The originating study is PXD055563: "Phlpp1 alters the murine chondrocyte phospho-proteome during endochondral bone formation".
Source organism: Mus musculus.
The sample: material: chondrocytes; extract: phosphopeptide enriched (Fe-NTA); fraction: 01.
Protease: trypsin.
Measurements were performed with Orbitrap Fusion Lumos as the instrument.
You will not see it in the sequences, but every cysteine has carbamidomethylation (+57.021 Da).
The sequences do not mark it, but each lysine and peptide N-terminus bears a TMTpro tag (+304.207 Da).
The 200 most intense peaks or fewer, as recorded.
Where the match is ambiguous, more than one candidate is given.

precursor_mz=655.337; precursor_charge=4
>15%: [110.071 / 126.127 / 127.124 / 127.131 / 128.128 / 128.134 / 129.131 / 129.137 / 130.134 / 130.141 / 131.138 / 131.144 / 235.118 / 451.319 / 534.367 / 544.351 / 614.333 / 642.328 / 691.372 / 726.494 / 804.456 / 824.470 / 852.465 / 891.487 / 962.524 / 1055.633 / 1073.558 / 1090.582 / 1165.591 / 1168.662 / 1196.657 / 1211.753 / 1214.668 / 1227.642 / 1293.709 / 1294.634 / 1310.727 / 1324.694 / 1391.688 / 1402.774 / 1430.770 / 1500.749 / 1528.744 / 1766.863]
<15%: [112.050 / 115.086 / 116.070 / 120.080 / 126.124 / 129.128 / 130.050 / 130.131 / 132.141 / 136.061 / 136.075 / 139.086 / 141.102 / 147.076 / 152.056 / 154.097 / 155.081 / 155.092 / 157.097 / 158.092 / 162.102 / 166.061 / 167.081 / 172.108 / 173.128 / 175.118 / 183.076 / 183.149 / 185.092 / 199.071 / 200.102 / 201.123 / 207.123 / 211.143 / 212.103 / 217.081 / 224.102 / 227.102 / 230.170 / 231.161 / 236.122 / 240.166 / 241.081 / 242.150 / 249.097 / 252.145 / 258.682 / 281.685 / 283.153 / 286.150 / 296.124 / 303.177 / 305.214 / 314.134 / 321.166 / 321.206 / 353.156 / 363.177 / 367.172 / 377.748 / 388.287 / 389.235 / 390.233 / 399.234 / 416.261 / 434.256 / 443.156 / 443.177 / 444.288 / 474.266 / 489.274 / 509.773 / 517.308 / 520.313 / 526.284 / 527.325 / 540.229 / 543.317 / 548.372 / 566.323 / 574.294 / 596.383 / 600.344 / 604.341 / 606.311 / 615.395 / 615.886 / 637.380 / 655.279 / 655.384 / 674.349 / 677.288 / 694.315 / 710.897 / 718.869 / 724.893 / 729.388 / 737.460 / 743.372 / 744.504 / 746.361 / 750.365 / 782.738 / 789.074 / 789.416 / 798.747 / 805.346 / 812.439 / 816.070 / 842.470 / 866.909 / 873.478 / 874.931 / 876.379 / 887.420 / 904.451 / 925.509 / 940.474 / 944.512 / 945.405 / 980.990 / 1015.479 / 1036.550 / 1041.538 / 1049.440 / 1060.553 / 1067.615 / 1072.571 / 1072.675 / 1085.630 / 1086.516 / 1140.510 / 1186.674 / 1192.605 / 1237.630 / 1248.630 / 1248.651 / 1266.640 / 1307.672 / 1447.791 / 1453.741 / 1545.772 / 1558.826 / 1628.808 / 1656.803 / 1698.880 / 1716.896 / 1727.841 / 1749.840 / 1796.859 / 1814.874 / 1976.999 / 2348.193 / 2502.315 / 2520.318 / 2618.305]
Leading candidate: RT[Phospho]PLPSEEPHQASLSSTLQR
Match confidence: 99%
Theoretical neutral mass: 2617.3186 Da
Backbone bonds with an ion: 18 of 19
Organism: Mus musculus
Order not shown by the fragments: P5-S6
Annotation: Imm-H = 110.071, reporter ion = 126.124, reporter ion = 126.127, reporter ion = 127.124, reporter ion = 127.131, reporter ion = 128.128, reporter ion = 128.134, reporter ion = 129.128, reporter ion = 129.131, reporter ion = 129.137, reporter ion = 130.131, reporter ion = 130.134, reporter ion = 130.141, reporter ion = 131.138, reporter ion = 131.144, reporter ion = 132.141, internal-PS-CO = 157.097, y1-NH3 = 158.092, internal-PS-H2O = 167.081, internal-QA-CO = 172.108, internal-SL-CO = 173.128, y1 = 175.118, internal-PL-CO = 183.149, internal-PS = 185.092, internal-SE-H2O = 199.071, internal-QA = 200.102, internal-SL = 201.123, internal-PH-CO = 207.123, internal-PL = 211.143, internal-SE = 217.081, internal-EP = 227.102, b1++ = 231.161, internal-PH = 235.118, internal-PH isotope = 236.122, internal-LQ = 242.150, y2-NH3 = 286.150, internal-PSE-H2O = 296.124, y2 = 303.177, whole tag = 305.214, internal-PSE = 314.134, b3-H3PO4++ = 321.206, internal-PHQ = 363.177, b4-H3PO4++ = 377.748, y3-NH3 = 399.234, y3 = 416.261, internal-PSEE = 443.177, b6-H2O++ = 509.773, y4 = 517.308, internal-PSEEP = 540.229, b2-H3PO4 = 544.351, b7-H2O++ = 574.294, y5 = 604.341, b2 = 642.328, y6-NH3 = 674.349, internal-PSEEPH = 677.288, y6 = 691.372, y7 = 804.456, a4 = 824.470, b4 = 852.465, y8-H2O = 873.478, y16-H2O++ = 874.931, y8 = 891.487, y17++ = 940.474, y9-H2O = 944.512, y9 = 962.524, b6 = 1036.550, b7-H3PO4 = 1067.615, y10-H2O = 1072.571, y10-NH3 = 1073.558, y10 = 1090.582, b7 = 1165.591, b8-H3PO4 = 1196.657, y11 = 1227.642, a8 = 1266.640, b9-H3PO4 = 1293.709, b8 = 1294.634, y12-NH3 = 1307.672, y12 = 1324.694, b9 = 1391.688, b10-H3PO4 = 1430.770, y13 = 1453.741, a10 = 1500.749, b10 = 1528.744, b11-H3PO4 = 1558.826, a11 = 1628.808, b11 = 1656.803, b13-H3PO4 = 1716.896, b12 = 1727.841, y16-NH3 = 1749.840, y16 = 1766.863, b13-H2O = 1796.859, b13 = 1814.874, y18 = 1976.999, precursor = 2618.305